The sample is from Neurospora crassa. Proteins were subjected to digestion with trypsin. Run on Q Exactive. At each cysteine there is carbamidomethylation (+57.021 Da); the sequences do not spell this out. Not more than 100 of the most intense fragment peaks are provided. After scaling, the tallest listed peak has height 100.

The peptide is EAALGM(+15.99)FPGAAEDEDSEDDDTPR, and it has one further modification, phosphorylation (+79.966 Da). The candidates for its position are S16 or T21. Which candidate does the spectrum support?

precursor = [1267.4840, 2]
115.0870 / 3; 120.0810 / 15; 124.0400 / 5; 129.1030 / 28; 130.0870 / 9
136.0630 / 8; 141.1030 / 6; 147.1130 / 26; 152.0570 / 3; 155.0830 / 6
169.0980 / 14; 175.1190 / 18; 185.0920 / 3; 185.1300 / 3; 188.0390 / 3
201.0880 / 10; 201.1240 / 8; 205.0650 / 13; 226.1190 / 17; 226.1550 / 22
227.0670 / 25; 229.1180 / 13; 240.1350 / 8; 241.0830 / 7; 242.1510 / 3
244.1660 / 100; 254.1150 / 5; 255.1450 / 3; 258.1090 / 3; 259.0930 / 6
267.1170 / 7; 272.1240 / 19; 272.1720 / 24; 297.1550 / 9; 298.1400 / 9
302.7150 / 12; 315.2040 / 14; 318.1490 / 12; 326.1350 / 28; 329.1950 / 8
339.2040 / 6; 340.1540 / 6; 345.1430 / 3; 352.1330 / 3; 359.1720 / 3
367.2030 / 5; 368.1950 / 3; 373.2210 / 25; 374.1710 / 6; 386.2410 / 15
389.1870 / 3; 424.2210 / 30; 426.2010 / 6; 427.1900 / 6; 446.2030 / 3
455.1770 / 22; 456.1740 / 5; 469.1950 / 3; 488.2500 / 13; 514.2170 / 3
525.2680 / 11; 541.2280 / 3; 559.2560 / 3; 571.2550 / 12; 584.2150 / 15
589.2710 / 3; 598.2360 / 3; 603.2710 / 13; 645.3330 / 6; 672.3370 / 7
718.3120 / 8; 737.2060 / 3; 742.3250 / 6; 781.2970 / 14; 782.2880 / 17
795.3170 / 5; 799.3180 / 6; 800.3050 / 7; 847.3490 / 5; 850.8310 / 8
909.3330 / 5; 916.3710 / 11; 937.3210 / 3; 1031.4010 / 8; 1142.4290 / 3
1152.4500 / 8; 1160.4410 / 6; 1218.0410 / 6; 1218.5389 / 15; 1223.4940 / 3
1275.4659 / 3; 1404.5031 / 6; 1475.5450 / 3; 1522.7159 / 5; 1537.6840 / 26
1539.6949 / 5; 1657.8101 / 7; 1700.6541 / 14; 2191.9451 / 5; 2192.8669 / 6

When tested against y3 at 373.2210, y4 at 488.2500 and y5 at 603.2710, the placement at S16 holds and the placement at T21 does not. The site of modification is S16; the peptide is EAALGM(+15.99)FPGAAEDEDS(+79.97)EDDDTPR.

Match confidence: 99%
Labelled peaks:
- 175.12: y1
- 272.17: y2
- 373.22: y3
- 488.25: y4
- 603.27: y5
- 718.31: y6
- 847.35: y7
- 201.09: b2
- 272.12: b3
- 589.27: b6
- 255.15: y2-NH3
- 916.37: y8-H3PO4
- 1031.40: y9-H3PO4
- 1160.44: y10-H3PO4
- 1275.47: y11-H3PO4
- 1404.50: y12-H3PO4
- 1475.55: y13-H3PO4
- 1700.65: y16-H3PO4
- 850.83: y16-H3PO4^2
- 254.12: b3-H2O
- 367.20: b4-H2O
- 424.22: b5-H2O
- 525.27: b6-CH4SO
- 571.26: b6-H2O
- 672.34: b7-CH4SO
- 226.12: int PGA
- 242.15: int ALG
- 297.16: int PGAA
- 318.15: int LGM(+15.99)
- 352.13: int GM(+15.99)F
- 389.19: int ALGM(+15.99)
- 426.20: int PGAAE
- 541.23: int PGAAED
- 120.08: F immonium